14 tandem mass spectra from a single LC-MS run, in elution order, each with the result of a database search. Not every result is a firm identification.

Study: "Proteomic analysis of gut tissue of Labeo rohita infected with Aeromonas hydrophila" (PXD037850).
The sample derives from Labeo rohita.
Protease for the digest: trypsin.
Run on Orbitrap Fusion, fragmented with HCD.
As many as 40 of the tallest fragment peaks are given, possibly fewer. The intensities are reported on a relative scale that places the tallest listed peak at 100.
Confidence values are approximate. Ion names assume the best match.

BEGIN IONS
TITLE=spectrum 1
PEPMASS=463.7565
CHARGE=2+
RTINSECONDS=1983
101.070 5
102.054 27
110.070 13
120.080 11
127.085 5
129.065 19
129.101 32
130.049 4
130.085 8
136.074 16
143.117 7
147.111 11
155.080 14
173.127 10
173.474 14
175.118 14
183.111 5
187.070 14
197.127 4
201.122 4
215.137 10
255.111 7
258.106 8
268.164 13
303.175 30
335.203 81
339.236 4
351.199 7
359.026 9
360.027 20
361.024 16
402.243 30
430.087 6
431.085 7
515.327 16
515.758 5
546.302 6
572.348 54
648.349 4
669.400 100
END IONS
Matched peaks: 175.118 y1+ +R, 303.175 y3+ +GA, 402.243 y4+ +V, 515.327 y5+ +L, 572.348 y6+ +G, 669.400 y7+ +P, 335.203 y7++, 129.065 b2+ +AG, 258.106 b3+ +E, 101.070 a2+, 127.085 internal PG-CO, 155.080 internal PG, 187.070 internal GE, 268.164 internal PGL, 102.054 imm(E)
Proposed peptide: AGEPGLVGAR (prob. 99%)
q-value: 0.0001 | Residues the ladder does not order: A1-G2, G8-A9

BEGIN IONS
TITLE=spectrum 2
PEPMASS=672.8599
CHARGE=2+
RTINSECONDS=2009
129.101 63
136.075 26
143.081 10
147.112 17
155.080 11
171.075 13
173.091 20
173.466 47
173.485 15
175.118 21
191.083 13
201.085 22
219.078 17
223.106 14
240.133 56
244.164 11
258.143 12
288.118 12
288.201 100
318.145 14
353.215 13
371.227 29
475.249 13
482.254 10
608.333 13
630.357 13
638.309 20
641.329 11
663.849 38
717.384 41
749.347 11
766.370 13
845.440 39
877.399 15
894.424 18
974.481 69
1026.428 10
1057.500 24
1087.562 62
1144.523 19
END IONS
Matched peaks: 175.118 y1+ +R, 288.201 y2+ +L, 630.357 y5+ +QVD, 717.384 y6+ +S, 845.440 y7+ +Q, 974.481 y8+ +E, 1087.562 y9+ +L, 608.333 y10++ +K, 258.143 b2+ +EK, 371.227 b3+ +L, 1057.500 b9+, 240.133 b2-H2O+, 353.215 b3-H2O+, 482.254 b4-H2O+, 663.849 precursor-H2O++
Proposed peptide: EKLEQSQVDLR (prob. 99%)
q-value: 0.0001 | Residues the ladder does not order: Q7-D9
Further peaks fit a co-eluting peptide: AESYQQYGEAAK/2 at m/z 672.81, with 147.112 y1+, 201.085 b2+, 288.118 b3+, 475.249 y5+, 638.309 y6+, 766.370 y7+, 894.424 y8+, 1144.523 y10+

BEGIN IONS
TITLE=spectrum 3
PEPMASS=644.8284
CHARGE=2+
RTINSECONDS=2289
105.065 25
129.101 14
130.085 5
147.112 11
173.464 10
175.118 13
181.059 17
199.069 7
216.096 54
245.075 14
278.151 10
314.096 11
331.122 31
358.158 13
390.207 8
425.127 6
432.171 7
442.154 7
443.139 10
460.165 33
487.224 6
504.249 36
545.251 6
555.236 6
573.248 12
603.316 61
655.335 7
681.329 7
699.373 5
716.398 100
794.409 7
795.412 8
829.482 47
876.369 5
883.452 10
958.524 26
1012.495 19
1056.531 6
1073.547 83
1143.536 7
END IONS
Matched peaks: 175.118 y1+ +R, 390.207 y3+ +SQ, 504.249 y4+ +N, 603.316 y5+ +V, 716.398 y6+ +I, 829.482 y7+ +I, 958.524 y8+ +E, 1073.547 y9+ +D, 216.096 b2+ +SQ, 331.122 b3+ +D, 460.165 b4+ +E, 573.248 b5+ +I, 487.224 y4-NH3+, 699.373 y6-NH3+, 1056.531 y9-NH3+, 199.069 b2-NH3+, 314.096 b3-NH3+, 442.154 b4-H2O+, 443.139 b4-NH3+, 555.236 b5-H2O+, 432.171 a4+, 545.251 a5+, 245.075 internal DE, 358.158 internal DEI
Proposed peptide: SQDEIIVNSQR (prob. 99%)
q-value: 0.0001 | Residues the ladder does not order: S1-Q2, S9-Q10

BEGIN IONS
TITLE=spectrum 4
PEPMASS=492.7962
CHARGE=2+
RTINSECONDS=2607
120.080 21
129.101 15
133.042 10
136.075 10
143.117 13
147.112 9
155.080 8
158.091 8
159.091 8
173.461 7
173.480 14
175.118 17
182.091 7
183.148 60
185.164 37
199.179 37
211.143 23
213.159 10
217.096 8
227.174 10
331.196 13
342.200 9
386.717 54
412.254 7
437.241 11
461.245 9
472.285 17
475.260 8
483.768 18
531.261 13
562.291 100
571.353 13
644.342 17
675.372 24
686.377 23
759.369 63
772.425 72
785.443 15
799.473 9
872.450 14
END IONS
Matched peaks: 175.118 y1+ +R, 475.260 y4+ +VSN, 562.291 y5+ +S, 675.372 y6+ +I, 772.425 y7+ +P, 386.717 y7++, 213.159 b2+ +IV, 158.091 y1-NH3+, 185.164 a2+
Proposed peptide: IVPISVSNR (prob. 99%)
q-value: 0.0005 | Residues the ladder does not order: I1-V2, V6-N8
Further peaks fit a co-eluting peptide: LLDLQNNR/2 at m/z 493.28, with 227.174 b2+, 342.200 b3+, 531.261 y4+, 644.342 y5+, 759.369 y6+, 872.450 y7+

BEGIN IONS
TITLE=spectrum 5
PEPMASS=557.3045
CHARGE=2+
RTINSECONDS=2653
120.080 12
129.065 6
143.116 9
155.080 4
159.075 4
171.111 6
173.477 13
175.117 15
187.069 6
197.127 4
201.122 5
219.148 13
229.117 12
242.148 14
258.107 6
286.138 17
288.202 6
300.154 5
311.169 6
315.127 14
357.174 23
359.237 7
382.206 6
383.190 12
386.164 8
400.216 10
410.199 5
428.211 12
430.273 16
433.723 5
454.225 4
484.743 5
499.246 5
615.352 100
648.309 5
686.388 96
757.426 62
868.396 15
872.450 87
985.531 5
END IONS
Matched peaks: 175.117 y1+ +R, 288.202 y2+ +L, 359.237 y3+ +A, 430.273 y4+ +A, 615.352 y6+ +GQ, 686.388 y7+ +A, 757.426 y8+ +A, 872.450 y9+ +D, 985.531 y10+ +L, 129.065 b2+ +AG, 242.148 b3+ +L, 357.174 b4+ +D, 428.211 b5+ +A, 499.246 b6+ +A, 410.199 b5-H2O+, 400.216 a5+, 143.116 internal GL-CO, 159.075 internal DA-CO, 171.111 internal GL, 187.069 internal DA, 201.122 internal LD-CO, 229.117 internal LD, 258.107 internal DAA, 286.138 internal GLD, 300.154 internal LDA, 315.127 internal DAAG
Proposed peptide: AGLDAAGQAALR (prob. 99%)
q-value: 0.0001 | Residues the ladder does not order: A1-G2, G7-Q8

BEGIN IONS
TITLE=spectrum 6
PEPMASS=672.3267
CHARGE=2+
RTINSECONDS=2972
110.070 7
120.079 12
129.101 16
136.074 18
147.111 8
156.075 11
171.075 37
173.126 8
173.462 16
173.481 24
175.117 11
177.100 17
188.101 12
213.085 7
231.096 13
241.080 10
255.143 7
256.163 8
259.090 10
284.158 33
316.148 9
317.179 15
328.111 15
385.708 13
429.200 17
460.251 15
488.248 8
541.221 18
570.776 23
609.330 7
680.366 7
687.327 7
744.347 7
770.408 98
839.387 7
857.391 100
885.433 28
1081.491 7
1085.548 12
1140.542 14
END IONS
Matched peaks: 175.117 y1+ +R, 770.408 y6+, 385.708 y6++, 885.433 y7+ +D, 1085.548 y9+ +SL, 259.090 b2+ +EE, 241.080 b2-H2O+, 328.111 b3-H2O+, 231.096 a2+, 316.148 internal SLD
Proposed peptide: EESLDPEQQLR (prob. 90%)
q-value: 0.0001 | Residues the ladder does not order: S3-L4, P6-L10

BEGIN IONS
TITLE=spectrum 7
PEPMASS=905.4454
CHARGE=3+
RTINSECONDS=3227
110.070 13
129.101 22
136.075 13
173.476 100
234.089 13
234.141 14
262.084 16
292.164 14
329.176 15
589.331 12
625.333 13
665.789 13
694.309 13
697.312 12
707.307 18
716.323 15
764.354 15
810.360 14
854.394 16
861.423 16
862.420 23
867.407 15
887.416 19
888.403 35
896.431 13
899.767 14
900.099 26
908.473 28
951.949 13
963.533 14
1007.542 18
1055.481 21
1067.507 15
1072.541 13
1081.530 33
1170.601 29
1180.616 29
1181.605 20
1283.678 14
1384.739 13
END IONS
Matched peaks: 234.141 y2+ +SK, 589.331 y6+, 908.473 y9+ +TFA, 1007.542 y10+ +V, 1170.601 y11+ +Y, 1283.678 y12+ +I, 1384.739 y13+ +T, 1081.530 y20++, 262.084 b2+ +C(cam)T, 665.789 b11++, 716.323 b12++ +T, 854.394 b14++ +IY, 129.101 y1-H2O+, 1072.541 y20-H2O++, 707.307 b12-H2O++, 764.354 b13-NH3++, 234.089 a2+, 899.767 precursor-NH3+++, 292.164 internal YK, 329.176 internal QIS, 110.070 imm(H), 136.075 imm(Y), 900.099 precursor-NH3+++ M+1
Proposed peptide: C(cam)TYKPTQEGQHTIYVTFAGGQISK (prob. 90%)
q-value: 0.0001 | Residues the ladder does not order: C1-T2, Y3-K4, P5-H11, T16-A18, G19-I22, S23-K24

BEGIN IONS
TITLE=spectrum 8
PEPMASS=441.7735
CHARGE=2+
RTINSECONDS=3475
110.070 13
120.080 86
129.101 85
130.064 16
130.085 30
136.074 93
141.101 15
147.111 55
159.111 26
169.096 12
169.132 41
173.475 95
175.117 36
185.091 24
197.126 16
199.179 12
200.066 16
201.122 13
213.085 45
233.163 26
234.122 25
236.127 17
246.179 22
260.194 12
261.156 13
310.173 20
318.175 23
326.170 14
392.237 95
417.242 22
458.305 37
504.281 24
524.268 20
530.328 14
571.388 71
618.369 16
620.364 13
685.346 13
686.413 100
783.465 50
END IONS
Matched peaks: 175.117 y1+ +R, 458.305 y4+ +ALV, 571.388 y5+ +L, 686.413 y6+ +D, 783.465 y7+ +P, 392.237 y7++, 197.126 b2+ +VP, 169.132 a2+, 326.170 internal PDL
Proposed peptide: VPDLALVR (prob. 99%)
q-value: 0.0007 | Residues the ladder does not order: A5-V7

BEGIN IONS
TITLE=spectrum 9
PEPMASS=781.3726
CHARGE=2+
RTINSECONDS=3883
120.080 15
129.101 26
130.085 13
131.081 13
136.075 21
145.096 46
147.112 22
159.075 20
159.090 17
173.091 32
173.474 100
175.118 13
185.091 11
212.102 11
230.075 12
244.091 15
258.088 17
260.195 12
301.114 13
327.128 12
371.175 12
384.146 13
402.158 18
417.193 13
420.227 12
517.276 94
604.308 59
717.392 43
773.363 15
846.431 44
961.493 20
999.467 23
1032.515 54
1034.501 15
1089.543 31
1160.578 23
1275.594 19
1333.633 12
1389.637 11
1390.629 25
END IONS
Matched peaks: 147.112 y1+ +K, 260.195 y2+ +L, 420.227 y3+ +C(cam), 517.276 y4+ +P, 604.308 y5+ +S, 717.392 y6+ +L, 846.431 y7+ +E, 1032.515 y8+ +W, 1160.578 y9+ +Q, 1275.594 y10+ +D, 1389.637 y12+ +GG, 173.091 b2+ +TA, 402.158 b5+ +GGD, 129.101 y1-H2O+, 130.085 y1-NH3+, 212.102 b3-H2O+, 384.146 b5-H2O+, 145.096 a2+, 185.091 internal SP, 230.075 internal GGD, 244.091 internal DQ, 258.088 internal PC(cam), 301.114 internal GDQ, 371.175 internal PC(cam)L, 159.090 imm(W)
Proposed peptide: TAGGDQWELSPC(cam)LK (prob. 99%)
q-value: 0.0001 | Residues the ladder does not order: T1-A2

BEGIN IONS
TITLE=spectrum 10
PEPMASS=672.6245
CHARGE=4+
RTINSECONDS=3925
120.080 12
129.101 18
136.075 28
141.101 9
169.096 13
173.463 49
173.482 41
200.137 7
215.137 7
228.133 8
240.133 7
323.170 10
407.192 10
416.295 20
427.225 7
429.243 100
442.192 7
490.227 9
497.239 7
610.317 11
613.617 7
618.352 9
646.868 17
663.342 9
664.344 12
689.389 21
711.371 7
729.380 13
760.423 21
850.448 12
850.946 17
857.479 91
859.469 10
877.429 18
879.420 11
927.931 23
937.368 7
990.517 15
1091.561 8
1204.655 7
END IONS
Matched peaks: 416.295 y3+ +IRK, 618.352 y5+ +SD, 689.389 y6+ +A, 760.423 y7+ +A, 857.479 y8+ +P, 429.243 y8++, 646.868 y13++, 129.101 y1-H2O+, 200.137 y3-NH3++, 610.317 b6-NH3+, 850.448 b17-H2O++, 850.946 b17-NH3++, 141.101 internal PA-CO, 169.096 internal PA, 215.137 internal LT, 228.133 internal LN, 240.133 internal PAA, 323.170 internal PPAG, 407.192 internal PDPP, 442.192 internal PAASD
Proposed peptide: QASLNLTIVDKPDPPAGIPAASDIRK (prob. 90%)
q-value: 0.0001 | Residues the ladder does not order: Q1-D13, P14-I18, S22-D23, I24-K26

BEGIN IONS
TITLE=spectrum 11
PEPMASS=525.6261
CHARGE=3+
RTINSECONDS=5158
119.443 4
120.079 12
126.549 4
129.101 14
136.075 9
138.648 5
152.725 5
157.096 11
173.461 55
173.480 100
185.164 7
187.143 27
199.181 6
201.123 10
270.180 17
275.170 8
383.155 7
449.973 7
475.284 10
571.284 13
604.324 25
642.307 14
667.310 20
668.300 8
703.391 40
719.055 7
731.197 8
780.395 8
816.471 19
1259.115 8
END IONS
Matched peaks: 275.170 y2+ +QK, 475.284 y4+ +SL, 604.324 y5+ +E, 703.391 y6+ +V, 816.471 y7+ +I, 129.101 y1-H2O+, 642.307 b7-H2O+, 187.143 a2+
Proposed peptide: TLTSDAAVIVESLQK (prob. 90%)
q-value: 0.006 | Residues the ladder does not order: T1-V8, S12-L13, Q14-K15

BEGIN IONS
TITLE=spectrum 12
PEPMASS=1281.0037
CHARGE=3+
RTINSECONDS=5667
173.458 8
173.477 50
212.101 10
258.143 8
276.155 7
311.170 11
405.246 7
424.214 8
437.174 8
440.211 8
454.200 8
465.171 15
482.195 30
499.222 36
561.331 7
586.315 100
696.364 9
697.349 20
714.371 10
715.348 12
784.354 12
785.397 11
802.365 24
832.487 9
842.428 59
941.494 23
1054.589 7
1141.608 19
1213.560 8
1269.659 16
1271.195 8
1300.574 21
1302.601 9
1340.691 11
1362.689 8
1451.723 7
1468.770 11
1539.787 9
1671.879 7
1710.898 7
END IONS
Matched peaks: 276.155 y2+ +EK, 586.315 y5+ +PNV, 714.371 y6+ +Q, 785.397 y7+ +A, 842.428 y8+ +G, 941.494 y9+ +V, 1054.589 y10+ +L, 1141.608 y11+ +S, 1269.659 y12+ +Q, 1340.691 y13+ +A, 1468.770 y14+ +Q, 1539.787 y15+ +A, 1271.195 y26++, 1671.879 y34++, 499.222 b6+, 1213.560 b13+, 1300.574 b14+ +S, 258.143 y2-H2O+, 696.364 y6-H2O+, 697.349 y6-NH3+, 1451.723 y14-NH3+, 482.195 b6-NH3+, 212.101 internal PN, 311.170 internal PNV, 405.246 internal PPPI, 424.214 internal PPGTA, 440.211 internal PNVE, 561.331 internal PPPIGV
Proposed peptide: NANAGAPPGTAYQSPPPIGVSLAGLAQAQSLVGAQPNVEK (prob. 90%)
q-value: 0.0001 | Residues the ladder does not order: N1-A6, P7-Q13, P15-L25, P36-V38, E39-K40

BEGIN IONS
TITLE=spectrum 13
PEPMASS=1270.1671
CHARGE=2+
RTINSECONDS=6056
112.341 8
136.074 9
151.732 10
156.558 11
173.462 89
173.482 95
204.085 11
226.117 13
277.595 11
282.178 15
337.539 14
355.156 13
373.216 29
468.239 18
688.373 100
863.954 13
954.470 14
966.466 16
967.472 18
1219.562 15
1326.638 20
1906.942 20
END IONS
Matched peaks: 373.216 y3+ +PTR, 688.373 y6+ +PAF, 966.466 y8+ +YD, 1326.638 y11+ +NFV, 1906.942 y16+, 282.178 b3-H2O+, 355.156 internal PQE, 468.239 internal PQEL, 136.074 imm(Y), 967.472 y8+ M+1
Proposed peptide: LVSIGYPQELLNFVYDPAFPTR (prob. 60%)

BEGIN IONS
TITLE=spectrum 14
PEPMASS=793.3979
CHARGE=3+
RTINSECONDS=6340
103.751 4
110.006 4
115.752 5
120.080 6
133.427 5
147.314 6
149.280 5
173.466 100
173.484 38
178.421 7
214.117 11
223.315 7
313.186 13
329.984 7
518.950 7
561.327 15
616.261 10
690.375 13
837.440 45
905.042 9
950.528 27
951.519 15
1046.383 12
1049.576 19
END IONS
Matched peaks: 561.327 y5+, 690.375 y6+ +E, 837.440 y7+ +F, 950.528 y8+ +L, 1049.576 y9+ +V, 1046.383 b10+, 120.080 imm(F)
Proposed peptide: EDAEDQTAADLAVVLFETATLR (prob. 60%)